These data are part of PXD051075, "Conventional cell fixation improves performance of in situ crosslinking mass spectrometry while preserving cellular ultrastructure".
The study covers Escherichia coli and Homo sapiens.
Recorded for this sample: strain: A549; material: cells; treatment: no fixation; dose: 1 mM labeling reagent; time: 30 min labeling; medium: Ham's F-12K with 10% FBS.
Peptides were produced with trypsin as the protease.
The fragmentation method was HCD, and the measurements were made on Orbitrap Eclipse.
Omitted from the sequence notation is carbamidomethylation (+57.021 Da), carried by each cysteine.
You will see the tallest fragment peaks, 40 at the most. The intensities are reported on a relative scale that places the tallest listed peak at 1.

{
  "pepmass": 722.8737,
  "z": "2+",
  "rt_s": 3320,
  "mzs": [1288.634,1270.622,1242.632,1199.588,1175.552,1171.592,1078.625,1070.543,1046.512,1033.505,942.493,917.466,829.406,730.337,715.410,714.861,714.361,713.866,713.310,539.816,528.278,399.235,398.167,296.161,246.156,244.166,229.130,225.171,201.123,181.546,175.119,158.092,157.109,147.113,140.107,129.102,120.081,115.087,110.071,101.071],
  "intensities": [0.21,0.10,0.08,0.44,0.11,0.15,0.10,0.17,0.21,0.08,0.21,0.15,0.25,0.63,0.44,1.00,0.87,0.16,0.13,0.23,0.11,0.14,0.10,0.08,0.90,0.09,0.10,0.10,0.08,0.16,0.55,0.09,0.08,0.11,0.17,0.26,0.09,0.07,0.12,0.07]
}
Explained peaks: imm. Q 101.071, y1-H2O 157.109, y1-NH3 158.092, y1 175.119, y2-NH3 229.130, y2 246.156, b3 399.235, b4 528.278, b6-NH3 713.310, prec-H2O^2 713.866, prec-NH3^2 714.361, prec-NH3^2 M+1 714.861, y6 715.410, b6 730.337, b7 829.406, y8 917.466, b8 942.493, y9 1046.512, b9 1070.543, a10 1171.592, y10 1175.552, b10 1199.588, a11 1242.632, b11 1270.622, y11 1288.634
Proposed peptides: {"RLEESDVLQEAR": 0.99}
Mods: none
Formula: C59H101N19O23
From protein: Mitochondrial import inner membrane translocase subunit TIM44 (TIMM44, O43615)
Location: 90-101
Measured neutral mass: 1443.733 Da